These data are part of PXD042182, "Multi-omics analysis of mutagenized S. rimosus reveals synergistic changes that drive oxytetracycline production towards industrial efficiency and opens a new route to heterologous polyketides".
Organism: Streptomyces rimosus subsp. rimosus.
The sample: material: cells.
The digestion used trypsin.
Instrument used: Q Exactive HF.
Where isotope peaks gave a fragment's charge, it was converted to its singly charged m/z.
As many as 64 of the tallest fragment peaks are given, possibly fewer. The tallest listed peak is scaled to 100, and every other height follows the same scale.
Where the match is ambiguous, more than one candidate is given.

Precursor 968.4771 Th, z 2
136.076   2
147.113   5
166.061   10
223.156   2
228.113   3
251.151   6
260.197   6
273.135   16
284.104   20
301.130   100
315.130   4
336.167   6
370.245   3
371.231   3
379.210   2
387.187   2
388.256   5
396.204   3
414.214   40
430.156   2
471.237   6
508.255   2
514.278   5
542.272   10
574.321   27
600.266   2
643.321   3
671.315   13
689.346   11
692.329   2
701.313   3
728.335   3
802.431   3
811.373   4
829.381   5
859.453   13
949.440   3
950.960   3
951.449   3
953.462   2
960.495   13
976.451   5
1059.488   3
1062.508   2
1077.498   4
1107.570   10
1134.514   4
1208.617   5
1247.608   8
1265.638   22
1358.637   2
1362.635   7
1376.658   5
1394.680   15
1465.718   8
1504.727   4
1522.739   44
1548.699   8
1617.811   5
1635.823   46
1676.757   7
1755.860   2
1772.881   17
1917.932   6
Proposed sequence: YHLGAEGTFTGLDGEQIK
Confidence: 99%
Modified residues: none
Molecular formula: C86H130N22O29
Mass error: +1.2 ppm
Cleavages seen: 16 of 17
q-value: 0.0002
Labelled peaks:
ion	m/z
imm. Y	136.076
y1	147.113
internal HL-CO	223.156
internal HL	251.151
y2	260.197
a2	273.135
b2	301.130
internal GEQ	315.130
y3-H2O	370.245
y3-NH3	371.231
internal HLGA	379.210
internal TGLD	387.187
y3	388.256
b3-H2O	396.204
b3	414.214
internal DGEQ	430.156
b4	471.237
a5	514.278
b5	542.272
y5	574.321
a6	643.321
b6	671.315
y6	689.346
b7	728.335
y7	802.431
b8-H2O	811.373
b8	829.381
y8	859.453
y9	960.495
b9	976.451
b10-H2O	1059.488
b10	1077.498
y10	1107.570
b11	1134.514
y11	1208.617
b12	1247.608
y12	1265.638
b13	1362.635
y13-H2O	1376.658
y13	1394.680
y14	1465.718
y15-H2O	1504.727
y15	1522.739
b15	1548.699
y16-H2O	1617.811
y16	1635.823
b16	1676.757
y17-NH3	1755.860
y17	1772.881